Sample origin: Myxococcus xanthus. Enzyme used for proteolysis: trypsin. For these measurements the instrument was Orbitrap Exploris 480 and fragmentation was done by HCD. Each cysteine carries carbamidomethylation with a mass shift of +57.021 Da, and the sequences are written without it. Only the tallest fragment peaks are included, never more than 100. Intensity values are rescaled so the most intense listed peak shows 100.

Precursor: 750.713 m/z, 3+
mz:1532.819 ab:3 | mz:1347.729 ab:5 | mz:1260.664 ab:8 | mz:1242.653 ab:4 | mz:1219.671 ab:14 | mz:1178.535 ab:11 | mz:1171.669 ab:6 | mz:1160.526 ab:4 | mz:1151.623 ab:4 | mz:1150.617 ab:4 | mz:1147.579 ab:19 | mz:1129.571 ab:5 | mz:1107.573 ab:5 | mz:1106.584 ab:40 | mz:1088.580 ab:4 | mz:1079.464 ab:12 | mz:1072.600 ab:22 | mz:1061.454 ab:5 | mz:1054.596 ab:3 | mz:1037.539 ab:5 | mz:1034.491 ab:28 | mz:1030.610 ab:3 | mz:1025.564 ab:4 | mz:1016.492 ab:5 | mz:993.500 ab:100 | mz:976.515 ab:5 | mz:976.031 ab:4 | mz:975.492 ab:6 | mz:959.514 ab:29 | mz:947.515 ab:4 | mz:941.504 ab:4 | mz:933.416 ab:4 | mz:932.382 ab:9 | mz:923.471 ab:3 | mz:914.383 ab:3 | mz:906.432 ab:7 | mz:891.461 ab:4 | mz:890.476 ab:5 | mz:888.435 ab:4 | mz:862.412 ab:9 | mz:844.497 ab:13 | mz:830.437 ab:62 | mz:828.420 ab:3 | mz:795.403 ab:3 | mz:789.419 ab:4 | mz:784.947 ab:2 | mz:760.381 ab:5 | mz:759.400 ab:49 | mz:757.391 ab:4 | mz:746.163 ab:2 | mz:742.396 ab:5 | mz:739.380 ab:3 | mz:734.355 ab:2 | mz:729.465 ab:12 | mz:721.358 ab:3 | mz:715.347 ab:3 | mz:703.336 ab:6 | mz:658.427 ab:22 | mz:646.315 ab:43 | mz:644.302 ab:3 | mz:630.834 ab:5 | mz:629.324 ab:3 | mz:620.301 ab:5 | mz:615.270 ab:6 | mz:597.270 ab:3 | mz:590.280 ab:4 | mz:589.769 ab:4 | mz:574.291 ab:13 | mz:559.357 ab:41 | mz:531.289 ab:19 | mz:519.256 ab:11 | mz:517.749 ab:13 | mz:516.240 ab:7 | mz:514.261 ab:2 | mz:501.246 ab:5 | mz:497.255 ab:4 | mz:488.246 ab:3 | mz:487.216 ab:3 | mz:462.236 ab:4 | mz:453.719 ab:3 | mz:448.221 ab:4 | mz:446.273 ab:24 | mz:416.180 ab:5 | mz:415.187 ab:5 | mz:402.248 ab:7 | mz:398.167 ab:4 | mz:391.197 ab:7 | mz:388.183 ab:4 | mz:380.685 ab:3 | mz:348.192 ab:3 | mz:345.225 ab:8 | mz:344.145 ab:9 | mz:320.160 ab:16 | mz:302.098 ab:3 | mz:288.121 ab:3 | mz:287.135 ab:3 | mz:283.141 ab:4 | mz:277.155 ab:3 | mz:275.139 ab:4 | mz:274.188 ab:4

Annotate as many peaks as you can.
287.135 (int AQS) | 288.121 (b(3)) | 302.098 (int DDA) | 344.145 (int LDD) | 345.225 (y(3)) | 388.183 (a(5)) | 398.167 (b(5)-H2O) | 416.180 (b(5)) | 446.273 (y(4)) | 487.216 (b(6)) | 559.357 (y(5)) | 597.270 (b(7)-H2O) | 615.270 (b(7)) | 658.427 (y(6)) | 729.465 (y(7)) | 844.497 (y(8)) | 914.383 (b(10)-H2O) | 941.504 (y(9)-H2O) | 959.514 (y(9)) | 1054.596 (y(10)-H2O) | 1061.454 (b(11)-H2O) | 1072.600 (y(10)) | 1079.464 (b(11)) | 1160.526 (b(12)-H2O) | 1171.669 (y(11)) | 1178.535 (b(12))

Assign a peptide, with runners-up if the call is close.
SEAGAAQSTEFVLDDAVITLGR
Assignment confidence: 99%
Apparently also in the isolation window: QPVTKPAVQVGPQALAYVIFTSGSTGRPK, charge 4, m/z 750.17; its peaks: 789.419 (y(8)) | 890.476 (y(9)) | 1037.539 (y(10)) | 1150.617 (y(11))